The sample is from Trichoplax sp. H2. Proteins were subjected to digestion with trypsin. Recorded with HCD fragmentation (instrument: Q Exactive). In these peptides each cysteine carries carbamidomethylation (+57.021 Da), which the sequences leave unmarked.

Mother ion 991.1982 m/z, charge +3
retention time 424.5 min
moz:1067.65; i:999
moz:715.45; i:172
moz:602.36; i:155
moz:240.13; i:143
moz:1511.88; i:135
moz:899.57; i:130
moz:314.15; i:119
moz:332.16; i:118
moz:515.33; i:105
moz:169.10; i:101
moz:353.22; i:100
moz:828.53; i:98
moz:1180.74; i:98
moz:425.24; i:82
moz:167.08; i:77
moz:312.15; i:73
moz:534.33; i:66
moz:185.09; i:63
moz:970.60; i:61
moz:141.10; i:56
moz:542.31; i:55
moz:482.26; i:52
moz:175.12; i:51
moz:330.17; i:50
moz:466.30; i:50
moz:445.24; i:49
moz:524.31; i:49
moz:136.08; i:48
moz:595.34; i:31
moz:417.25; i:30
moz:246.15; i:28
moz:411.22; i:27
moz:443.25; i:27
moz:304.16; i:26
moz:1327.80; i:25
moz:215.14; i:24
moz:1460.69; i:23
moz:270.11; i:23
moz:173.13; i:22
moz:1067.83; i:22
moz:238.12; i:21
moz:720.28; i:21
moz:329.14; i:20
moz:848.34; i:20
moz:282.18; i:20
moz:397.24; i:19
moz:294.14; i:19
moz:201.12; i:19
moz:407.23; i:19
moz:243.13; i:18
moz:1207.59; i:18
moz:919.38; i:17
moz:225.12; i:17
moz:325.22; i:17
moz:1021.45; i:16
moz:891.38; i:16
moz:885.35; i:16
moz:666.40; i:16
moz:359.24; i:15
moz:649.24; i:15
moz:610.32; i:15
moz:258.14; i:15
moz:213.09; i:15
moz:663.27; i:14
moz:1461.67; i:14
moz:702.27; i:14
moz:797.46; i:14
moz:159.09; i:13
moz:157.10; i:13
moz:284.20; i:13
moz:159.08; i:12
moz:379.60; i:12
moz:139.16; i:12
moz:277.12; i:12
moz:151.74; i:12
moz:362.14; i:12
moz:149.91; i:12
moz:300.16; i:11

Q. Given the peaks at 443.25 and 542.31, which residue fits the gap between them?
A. They sit 99.06 apart, and that matches valine (V) (residue mass 99.07).

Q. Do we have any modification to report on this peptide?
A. No reportable modification.

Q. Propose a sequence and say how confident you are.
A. ELSIVAQGPDYSEAPSFLPAAILSGVLAR (0.99)

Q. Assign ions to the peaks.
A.
- 136.08: imm(Y)
- 141.10: AP-CO internal
- 157.10: GV internal
- 167.08: PS-H2O internal
- 169.10: AP internal
- 173.13: LS-CO internal
- 175.12: y1
- 185.09: PS internal
- 201.12: LS internal
- 213.09: PD internal
- 215.14: a2
- 225.12: b2-H2O
- 240.13: PAA internal
- 243.13: b2
- 246.15: y2
- 258.14: LSG internal
- 270.11: GPD internal
- 282.18: LPA internal
- 284.20: IVA internal
- 312.15: b3-H2O
- 314.15: PSF-H2O internal
- 330.17: b3
- 332.16: PSF internal
- 353.22: LPAA internal
- 359.24: y3
- 425.24: b4-H2O
- 443.25: b4
- 445.24: PSFL internal
- 466.30: PAAIL internal
- 515.33: y5
- 524.31: b5-H2O
- 534.33: y11++
- 542.31: b5
- 595.34: b6-H2O
- 602.36: y6
- 715.45: y7
- 828.53: y8
- 899.57: y9
- 970.60: y10
- 1067.65: y11
- 1180.74: y12
- 1327.80: y13
- 1460.69: b14
- 1511.88: y15

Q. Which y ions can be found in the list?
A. y1, y2, y3, y5, y6, y7, y8, y9, y10, y11, y12, y13 and y15.

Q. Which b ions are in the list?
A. b2, b3, b4, b5 and b14.

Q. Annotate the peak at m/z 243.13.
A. m/z 243.13 = b2; the first 2 residues (EL), charge 1+.

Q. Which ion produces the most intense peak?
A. The m/z 1067.65 peak is y11, meaning the last 11 residues (PAAILSGVLAR), charge 1+.